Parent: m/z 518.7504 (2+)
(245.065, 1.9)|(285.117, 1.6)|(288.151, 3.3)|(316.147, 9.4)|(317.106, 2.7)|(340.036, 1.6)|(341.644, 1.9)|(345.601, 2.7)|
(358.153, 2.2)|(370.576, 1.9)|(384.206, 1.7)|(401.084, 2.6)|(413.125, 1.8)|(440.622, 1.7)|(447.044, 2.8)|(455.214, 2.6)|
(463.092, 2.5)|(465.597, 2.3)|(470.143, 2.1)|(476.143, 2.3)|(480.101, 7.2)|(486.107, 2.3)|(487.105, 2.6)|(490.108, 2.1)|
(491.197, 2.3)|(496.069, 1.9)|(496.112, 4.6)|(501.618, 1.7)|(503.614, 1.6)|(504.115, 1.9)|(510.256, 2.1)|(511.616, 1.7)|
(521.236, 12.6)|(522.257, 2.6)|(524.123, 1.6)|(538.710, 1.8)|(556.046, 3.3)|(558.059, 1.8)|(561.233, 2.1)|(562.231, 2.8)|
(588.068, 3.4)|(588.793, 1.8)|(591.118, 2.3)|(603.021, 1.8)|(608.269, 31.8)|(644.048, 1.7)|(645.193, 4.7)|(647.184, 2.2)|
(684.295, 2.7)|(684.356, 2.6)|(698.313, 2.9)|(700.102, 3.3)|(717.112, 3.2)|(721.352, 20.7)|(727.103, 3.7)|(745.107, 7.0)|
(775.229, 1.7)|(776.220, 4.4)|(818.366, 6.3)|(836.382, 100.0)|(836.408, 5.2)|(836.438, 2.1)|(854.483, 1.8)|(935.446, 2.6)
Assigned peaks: 521.236 y5, 608.269 y6 +S, 721.352 y7 +L, 836.382 y8 +D, 935.446 y9 +V, 316.147 b3 +TVD, 818.366 y8-H2O, 288.151 a3
Hits:
  TVDLSGGMEK, very high, 99%
PTMs: none
Calculated mass: 1035.4907 Da
Mass error: -4.3 ppm
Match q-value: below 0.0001
From protein: TonB-dependent receptor (CCNA_03227, A0A0H3CB54)
Protein positions: 735-744
Organism: Caulobacter vibrioides
Stretches of unproven order: G6-K10

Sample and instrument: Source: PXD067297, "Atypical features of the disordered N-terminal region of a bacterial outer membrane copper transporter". Derived from Caulobacter vibrioides NA1000. Experimental condition: strain: NA1000; medium: PYE. The digestion used trypsin. MS used: timsTOF Pro.